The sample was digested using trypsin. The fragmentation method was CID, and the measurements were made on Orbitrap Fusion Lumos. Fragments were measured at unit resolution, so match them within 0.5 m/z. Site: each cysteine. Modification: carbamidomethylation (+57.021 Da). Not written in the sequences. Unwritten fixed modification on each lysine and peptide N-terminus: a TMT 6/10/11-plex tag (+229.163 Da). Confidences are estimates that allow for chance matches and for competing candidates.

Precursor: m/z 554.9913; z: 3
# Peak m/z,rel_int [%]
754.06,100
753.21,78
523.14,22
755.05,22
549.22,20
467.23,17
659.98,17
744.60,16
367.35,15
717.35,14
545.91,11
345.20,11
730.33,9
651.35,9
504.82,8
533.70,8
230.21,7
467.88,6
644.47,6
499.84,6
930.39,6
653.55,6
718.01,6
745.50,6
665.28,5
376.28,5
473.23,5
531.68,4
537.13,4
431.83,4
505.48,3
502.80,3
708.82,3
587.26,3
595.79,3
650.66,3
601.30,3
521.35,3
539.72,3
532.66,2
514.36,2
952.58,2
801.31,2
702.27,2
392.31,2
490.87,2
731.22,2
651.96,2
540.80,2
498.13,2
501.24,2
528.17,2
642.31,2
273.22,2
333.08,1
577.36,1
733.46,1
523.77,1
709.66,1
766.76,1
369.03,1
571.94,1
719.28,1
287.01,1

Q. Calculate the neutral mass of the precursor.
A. 1661.952 Da, which is the difference m/z − 1.00728 multiplied by 3.

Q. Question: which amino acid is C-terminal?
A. Lysine, i.e. K.

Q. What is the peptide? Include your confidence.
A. {"DQQEAEKK": "firm, 99%"}

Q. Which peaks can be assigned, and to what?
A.
  376.28 y1
  367.35 y2^2+
  431.83 y3^2+
  467.23 y4^2+
  595.79 y6^2+
  659.98 y7^2+
  345.20 b1
  473.23 b2
  601.30 b3
  730.33 b4
  930.39 b6
  644.47 b7^2+
  523.14 y5-H2O^2+ or y5-NH3^2+
  651.35 y7-NH3^2+ or y7-H2O^2+
  549.22 precursor-H2O^3+
  731.22 b4 iso1

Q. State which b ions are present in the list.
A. b1, b2, b3, b4, b6 and b7.

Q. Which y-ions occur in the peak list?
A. y1, y2, y3, y4, y6 and y7.

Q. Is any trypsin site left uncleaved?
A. Missed sites: 1, after K7.

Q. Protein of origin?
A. Cytoplasmic dynein 1 heavy chain 1 (Dync1h1, P38650), residues 3244 to 3251 (other genes whose proteins hold it: 1).